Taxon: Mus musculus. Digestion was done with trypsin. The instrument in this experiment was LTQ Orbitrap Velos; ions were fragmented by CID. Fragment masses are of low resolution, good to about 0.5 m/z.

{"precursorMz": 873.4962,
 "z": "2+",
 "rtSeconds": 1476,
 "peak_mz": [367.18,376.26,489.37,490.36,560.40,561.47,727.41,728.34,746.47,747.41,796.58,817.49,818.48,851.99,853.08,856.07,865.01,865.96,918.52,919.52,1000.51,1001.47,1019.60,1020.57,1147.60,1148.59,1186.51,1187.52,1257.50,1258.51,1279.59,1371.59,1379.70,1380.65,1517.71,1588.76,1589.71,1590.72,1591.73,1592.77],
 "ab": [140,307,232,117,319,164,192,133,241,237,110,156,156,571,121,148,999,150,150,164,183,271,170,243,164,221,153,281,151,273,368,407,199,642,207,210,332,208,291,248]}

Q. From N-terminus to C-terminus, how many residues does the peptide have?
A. Residue count: 11.

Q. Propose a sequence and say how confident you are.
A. [TMT6plex]-HTMQTTAWALK[TMT6plex]
Probability: 0.99

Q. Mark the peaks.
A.
376.26	y_1+
489.37	y_2+
560.40	y_3+
746.47	y_4+
817.49	y_5+
918.52	y_6+
1019.60	y_7+
1147.60	y_8+
1379.70	y_10+
367.18	b_1+
727.41	b_4+
1000.51	b_7+
1186.51	b_8+
1257.50	b_9+

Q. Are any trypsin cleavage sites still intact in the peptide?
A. None present.

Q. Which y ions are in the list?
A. y1, y2, y3, y4, y5, y6, y7, y8 and y10.